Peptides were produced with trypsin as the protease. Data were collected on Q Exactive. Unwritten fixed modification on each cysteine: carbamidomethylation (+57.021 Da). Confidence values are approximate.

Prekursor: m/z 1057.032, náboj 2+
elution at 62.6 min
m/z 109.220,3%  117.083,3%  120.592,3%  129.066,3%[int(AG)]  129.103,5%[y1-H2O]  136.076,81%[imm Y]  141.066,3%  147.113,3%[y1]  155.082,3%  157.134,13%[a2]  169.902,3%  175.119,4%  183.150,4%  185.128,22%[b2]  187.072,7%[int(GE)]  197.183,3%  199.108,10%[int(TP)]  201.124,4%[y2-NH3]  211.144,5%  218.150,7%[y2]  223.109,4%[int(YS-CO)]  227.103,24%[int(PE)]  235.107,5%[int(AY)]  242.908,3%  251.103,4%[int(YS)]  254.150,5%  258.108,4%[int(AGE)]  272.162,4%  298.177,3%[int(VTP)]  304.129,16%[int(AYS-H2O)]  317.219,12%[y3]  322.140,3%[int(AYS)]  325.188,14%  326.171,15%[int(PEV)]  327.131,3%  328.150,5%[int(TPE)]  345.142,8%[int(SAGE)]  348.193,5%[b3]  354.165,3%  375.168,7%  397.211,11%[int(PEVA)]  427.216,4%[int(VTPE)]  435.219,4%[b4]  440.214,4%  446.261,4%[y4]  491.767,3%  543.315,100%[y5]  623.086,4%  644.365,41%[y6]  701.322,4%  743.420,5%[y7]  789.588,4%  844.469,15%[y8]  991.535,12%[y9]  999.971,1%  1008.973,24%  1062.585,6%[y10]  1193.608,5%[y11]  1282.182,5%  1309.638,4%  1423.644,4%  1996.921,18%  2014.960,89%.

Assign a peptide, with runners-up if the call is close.
LAYSAGELDMAFTVTPEVAK
Confidence: almost certain

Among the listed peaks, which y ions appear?
y1, y2, y3, y4, y5, y6, y7, y8, y9, y10 and y11.